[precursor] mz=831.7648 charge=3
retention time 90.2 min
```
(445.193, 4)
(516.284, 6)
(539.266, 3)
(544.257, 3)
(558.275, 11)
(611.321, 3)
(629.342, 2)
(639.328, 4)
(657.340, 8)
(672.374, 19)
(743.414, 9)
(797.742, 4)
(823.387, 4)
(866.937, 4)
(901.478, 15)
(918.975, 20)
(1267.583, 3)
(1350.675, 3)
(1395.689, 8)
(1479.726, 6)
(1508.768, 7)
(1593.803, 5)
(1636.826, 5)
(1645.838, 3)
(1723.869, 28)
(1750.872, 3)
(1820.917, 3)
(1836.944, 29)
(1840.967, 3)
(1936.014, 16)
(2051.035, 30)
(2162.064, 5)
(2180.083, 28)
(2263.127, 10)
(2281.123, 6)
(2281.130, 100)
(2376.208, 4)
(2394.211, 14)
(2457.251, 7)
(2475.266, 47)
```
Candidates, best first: {"VLTEDVISQLHDELASAGVNLNR": "very high, 99%"}
Chemical formula: C106H177N31O38 | Explained intensity: 82% | Bond coverage: 16 of 22 | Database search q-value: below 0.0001 | Protein: Apolipoprotein D (LOC116040062, A0A8D0CUQ8)
What each peak is: 445.19 TEDV internal | 516.28 y4 | 558.28 b5 | 629.34 a6 | 639.33 b6-H2O | 657.34 b6 | 672.37 y6 | 743.41 y7 | 866.94 b16-H2O^2 | 901.48 y9 | 918.98 y17^2 | 1350.68 b12 | 1395.69 y13 | 1479.73 b13 | 1508.77 y14 | 1636.83 y15 | 1645.84 b15-H2O | 1723.87 y16 | 1750.87 b16 | 1836.94 y17 | 1936.01 y18 | 2051.04 y19 | 2162.06 y20-H2O | 2180.08 y20 | 2263.13 y21-H2O | 2281.13 y21 | 2376.21 y22-H2O | 2394.21 y22

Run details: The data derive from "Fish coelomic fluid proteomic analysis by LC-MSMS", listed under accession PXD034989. Proteins were cut into peptides with trypsin. Measured on timsTOF Pro.